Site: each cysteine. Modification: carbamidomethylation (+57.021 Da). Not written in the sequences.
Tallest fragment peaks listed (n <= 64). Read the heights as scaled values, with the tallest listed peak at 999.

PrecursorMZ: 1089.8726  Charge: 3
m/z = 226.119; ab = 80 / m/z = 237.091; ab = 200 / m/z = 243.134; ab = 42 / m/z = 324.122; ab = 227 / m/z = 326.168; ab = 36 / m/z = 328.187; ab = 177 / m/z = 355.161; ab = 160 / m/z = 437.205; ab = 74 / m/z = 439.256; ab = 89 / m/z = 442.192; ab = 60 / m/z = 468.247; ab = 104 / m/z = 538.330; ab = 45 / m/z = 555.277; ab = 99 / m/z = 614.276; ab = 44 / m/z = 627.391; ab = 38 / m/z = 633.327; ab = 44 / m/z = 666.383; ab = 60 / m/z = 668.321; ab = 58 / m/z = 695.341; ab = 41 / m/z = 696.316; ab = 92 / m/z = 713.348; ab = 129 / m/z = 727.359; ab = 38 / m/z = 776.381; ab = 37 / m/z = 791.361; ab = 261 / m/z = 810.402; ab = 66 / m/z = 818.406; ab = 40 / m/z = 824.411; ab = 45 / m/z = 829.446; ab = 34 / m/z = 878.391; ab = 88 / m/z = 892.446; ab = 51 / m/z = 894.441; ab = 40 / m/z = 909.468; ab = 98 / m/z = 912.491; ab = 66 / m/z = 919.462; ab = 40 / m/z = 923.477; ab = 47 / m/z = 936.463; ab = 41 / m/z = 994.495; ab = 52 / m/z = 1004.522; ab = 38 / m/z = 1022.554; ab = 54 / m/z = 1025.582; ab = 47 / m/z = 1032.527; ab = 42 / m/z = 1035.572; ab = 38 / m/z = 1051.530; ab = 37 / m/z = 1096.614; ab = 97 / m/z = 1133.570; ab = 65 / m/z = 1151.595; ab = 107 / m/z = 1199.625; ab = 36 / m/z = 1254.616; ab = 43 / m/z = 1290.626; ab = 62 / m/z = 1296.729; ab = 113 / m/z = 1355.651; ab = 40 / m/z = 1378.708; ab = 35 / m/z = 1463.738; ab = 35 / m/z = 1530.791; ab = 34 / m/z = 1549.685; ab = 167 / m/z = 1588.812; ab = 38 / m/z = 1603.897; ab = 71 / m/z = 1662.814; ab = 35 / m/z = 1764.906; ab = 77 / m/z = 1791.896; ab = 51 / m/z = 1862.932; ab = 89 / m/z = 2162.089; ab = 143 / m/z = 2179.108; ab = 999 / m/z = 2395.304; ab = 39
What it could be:
1) VIDVDGNPVIEVQYLEETKTFSPQEISAM(ox) (prob. 0.99)
Modified residues: oxidation on M29
Elemental formula: C144H227N33O51S
Precursor mass error: +1.7 ppm
Explained intensity: 43%
Cleavages seen: 12 of 28
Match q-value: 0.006
Peptide ends: one end was not made by the enzyme
Order not fixed by the main ion series: V1-D3, V4-N7, V12-E17, T18-F21, P23-E25, A28-M29
Fragment annotation:
237.091 → y2
324.122 → y3
328.187 → b3
355.161 → internal PQE
437.205 → y4
439.256 → internal PVIE
442.192 → internal SPQE
468.247 → internal PQEI
555.277 → internal PQEIS
666.383 → internal PVIEVQ
695.341 → b7-H2O
696.316 → b7-NH3
713.348 → b7
727.359 → y7-CH4SO
791.361 → y7
810.402 → b8
878.391 → y8
892.446 → b9-NH3
909.468 → b9
1022.554 → b10
1151.595 → b11
1355.651 → y12
1463.738 → b26-H2O++
1662.814 → y15-CH4SO

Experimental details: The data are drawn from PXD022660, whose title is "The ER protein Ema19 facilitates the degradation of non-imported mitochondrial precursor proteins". Species listed for the study: Chlamydomonas reinhardtii and Saccharomyces cerevisiae. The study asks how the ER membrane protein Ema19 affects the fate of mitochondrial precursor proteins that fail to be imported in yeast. Sample conditions: material: cell lysate; medium: full medium with 2% glucose; extract: GFP-Trap co-immunoprecipitation, on-bead tryptic digest. Proteolysis was carried out with trypsin. The experiment used Q Exactive HF as its mass spectrometer. Peaks come from MaxQuant's processed lists, in which most multiply charged fragments are given as 1+.